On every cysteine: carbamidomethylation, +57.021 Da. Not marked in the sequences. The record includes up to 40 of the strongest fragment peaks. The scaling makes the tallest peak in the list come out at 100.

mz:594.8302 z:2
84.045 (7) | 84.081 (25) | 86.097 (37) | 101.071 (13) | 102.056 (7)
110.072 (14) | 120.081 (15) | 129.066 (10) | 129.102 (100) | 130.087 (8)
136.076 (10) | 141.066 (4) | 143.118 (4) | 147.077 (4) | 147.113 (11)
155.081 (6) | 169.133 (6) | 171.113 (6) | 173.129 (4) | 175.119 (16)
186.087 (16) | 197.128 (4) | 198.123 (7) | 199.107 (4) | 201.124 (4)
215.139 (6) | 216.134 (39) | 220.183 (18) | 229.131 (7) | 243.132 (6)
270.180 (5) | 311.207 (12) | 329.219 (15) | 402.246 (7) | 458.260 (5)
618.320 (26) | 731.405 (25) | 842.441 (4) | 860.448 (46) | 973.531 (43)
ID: SKIEISELNR
Confidence: secure, 99%
PTMs: none; Formula: C50H89N15O18; Calculated mass: 1187.6510 Da; Error: -4.3 ppm; Intensity explained: 57%; Backbone bonds with an ion: 6 of 9; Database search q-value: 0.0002; Protein: Keratin, type II cytoskeletal 1 (KRT1, P04264); Location: 394-403; Taxon: Homo sapiens; Precursor neutral mass: 1187.646 Da; Peptide ends: one end was not made by the enzyme; Residues whose order the peaks leave open: S1-K2, S6-E7, L8-N9
Fragment ions:
imm E-H2O	84.045
imm K-NH3	84.081
imm L/I	86.097
imm E	102.056
int IS-CO	173.129
y1	175.119
b2-H2O	198.123
b2-NH3	199.107
int IS	201.124
int IE-CO	215.139
b2	216.134
int IE	243.132
b3-H2O	311.207
b3	329.219
y3	402.246
b4	458.260
y5	618.320
y6	731.405
y7-H2O	842.441
y7	860.448
y8	973.531

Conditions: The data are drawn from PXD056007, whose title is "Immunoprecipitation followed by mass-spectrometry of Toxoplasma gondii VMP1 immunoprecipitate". organism=Toxoplasma gondii RH. Sample details: strain: RH TIR1; material: tachyzoites grown in human foreskin fibroblasts; genotype: parental (RHTIR1); treatment: no auxin (IAA); time: 48 h post-infection; extract: anti-HA immunoprecipitate. Digestion: trypsin. Run on Q Exactive HF, fragmented with HCD.